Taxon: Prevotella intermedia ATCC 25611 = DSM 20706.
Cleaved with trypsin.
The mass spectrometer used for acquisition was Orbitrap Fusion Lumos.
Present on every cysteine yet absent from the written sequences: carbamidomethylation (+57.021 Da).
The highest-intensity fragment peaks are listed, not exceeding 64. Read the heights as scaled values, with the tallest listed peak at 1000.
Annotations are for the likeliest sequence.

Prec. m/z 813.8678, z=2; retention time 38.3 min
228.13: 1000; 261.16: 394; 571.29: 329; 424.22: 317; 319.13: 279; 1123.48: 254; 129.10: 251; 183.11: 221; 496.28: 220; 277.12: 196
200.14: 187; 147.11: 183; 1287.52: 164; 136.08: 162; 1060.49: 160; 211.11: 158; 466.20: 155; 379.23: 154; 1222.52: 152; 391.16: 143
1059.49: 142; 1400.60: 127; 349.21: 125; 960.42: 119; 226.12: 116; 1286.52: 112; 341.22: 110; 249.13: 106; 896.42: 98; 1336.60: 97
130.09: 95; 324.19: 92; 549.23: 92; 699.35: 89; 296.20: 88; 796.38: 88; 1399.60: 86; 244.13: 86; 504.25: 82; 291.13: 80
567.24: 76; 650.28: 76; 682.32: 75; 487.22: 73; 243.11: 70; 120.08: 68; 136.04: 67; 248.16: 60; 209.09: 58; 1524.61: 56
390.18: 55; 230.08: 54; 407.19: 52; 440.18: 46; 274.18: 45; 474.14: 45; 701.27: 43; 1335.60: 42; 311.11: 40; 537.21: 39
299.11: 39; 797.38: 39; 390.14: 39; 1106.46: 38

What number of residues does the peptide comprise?
It has 12 residues.

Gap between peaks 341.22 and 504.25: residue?
With a residue mass of 163.03, methionine (M) with dioxidation matches the gap of 163.03.

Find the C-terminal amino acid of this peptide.
K, lysine.

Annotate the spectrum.
- immonium F, 120.08
- y1-H2O, 129.10
- y1-NH3, 130.09
- immonium Y, 136.08
- y1, 147.11
- a2, 200.14
- b2-NH3, 211.11
- b2, 228.13
- int. NQ, 243.11
- y2-NH3, 244.13
- int. LM[+31.9898]-CO, 249.13
- y2, 261.16
- int. LM[+31.9898], 277.12
- int. YM[+15.9949], 311.11
- b3-NH3, 324.19
- b3, 341.22
- int. M[+15.9949]NQ, 390.14
- int. NQF, 390.18
- int. NLM[+31.9898], 391.16
- y6²⁺, 407.19
- y3, 424.22
- int. LM[+31.9898]Y, 440.18
- int. M[+31.9898]YM[+15.9949], 474.14
- b4-NH3, 487.22
- b4, 504.25
- y4, 571.29
- b5-NH3, 650.28
- y5-NH3, 682.32
- y5, 699.35
- y7-CH4SO, 896.42
- y7, 960.42
- y8-CH4SO, 1059.49
- y8-CH4SO 13C, 1060.49
- y8-NH3, 1106.46
- y8, 1123.48
- y9-CH4SO, 1222.52
- y9, 1286.52
- y9 13C, 1287.52
- y10-CH4SO, 1335.60
- y10, 1399.60
- y10 13C, 1400.60

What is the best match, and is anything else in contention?
LNLM[+31.9898]YM[+15.9949]NQFYNK
Assignment confidence: high